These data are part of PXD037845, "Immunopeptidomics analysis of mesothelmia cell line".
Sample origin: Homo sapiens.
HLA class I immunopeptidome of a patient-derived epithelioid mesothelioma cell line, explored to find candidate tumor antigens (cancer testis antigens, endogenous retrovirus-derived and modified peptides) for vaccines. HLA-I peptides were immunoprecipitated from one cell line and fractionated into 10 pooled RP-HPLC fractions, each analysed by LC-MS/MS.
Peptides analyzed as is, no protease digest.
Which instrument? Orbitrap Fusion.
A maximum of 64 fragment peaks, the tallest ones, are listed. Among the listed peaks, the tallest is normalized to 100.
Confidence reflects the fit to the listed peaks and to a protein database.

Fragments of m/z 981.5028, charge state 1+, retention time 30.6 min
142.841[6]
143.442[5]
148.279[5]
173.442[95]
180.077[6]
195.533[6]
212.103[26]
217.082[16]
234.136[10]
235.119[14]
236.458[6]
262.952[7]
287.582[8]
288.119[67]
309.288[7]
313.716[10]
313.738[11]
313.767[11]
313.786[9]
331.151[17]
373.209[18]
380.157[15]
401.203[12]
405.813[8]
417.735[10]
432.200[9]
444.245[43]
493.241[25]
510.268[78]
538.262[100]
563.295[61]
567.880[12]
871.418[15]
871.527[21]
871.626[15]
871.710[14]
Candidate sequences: {"SEAIHPNTI": 0.95}
Molecular formula: C42H68N12O15 | Calculated monoisotopic mass: 980.4927 Da | Matched intensity: 50% | Cleavages seen: 4 of 8 | Protein's organism: Homo sapiens | Measured neutral mass: 980.496 Da
Peak labels: {"217.082": "b2", "288.119": "b3", "373.209": "a4", "401.203": "b4", "444.245": "y4", "510.268": "a5", "538.262": "b5", "563.295": "y5-H2O"}